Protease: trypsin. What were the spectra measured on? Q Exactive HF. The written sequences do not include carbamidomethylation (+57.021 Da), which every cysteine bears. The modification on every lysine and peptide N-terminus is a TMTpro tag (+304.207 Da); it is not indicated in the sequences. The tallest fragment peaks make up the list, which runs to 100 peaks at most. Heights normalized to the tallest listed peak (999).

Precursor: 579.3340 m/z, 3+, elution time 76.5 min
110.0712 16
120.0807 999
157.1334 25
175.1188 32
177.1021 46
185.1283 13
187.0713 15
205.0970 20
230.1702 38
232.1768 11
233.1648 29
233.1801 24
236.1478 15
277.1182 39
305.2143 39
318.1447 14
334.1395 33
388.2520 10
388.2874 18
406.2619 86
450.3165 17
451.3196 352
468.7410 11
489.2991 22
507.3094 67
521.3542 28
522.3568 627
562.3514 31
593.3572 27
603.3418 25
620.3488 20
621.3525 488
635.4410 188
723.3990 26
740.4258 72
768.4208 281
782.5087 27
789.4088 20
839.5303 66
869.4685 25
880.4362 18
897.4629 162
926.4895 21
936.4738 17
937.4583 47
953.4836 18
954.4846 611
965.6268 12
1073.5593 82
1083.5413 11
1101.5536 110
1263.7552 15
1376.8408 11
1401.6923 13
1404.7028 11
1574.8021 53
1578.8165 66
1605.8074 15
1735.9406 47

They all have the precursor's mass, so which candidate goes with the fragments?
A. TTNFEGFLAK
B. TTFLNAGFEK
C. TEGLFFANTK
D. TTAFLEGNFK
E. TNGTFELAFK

A. The number of matched b and y ions is 12 for A, 3 for B, 2 for C, 3 for D and 4 for E.

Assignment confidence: near certain, 99%
Explained peaks:
- y1, 451.3196
- y2, 522.3568
- y3, 635.4410
- y4, 782.5087
- y5, 839.5303
- b1, 406.2619
- b2, 507.3094
- b3, 621.3525
- b4, 768.4208
- b5, 897.4629
- b6, 954.4846
- b7, 1101.5536
- b2-18, 489.2991
- b3-18, 603.3418
- b5-17, 880.4362
- b6-18, 936.4738
- b6-17, 937.4583
- b7-18, 1083.5413
- a3, 593.3572
- a4, 740.4258
- a5, 869.4685
- a6, 926.4895
- a7, 1073.5593
- internal-LA-28, 157.1334
- internal-GF-28, 177.1021
- internal-LA, 185.1283
- internal-EG, 187.0713
- internal-GF, 205.0970
- internal-FE, 277.1182
- internal-FEG, 334.1395
- immonium F, 120.0807
- intact tag, 305.2143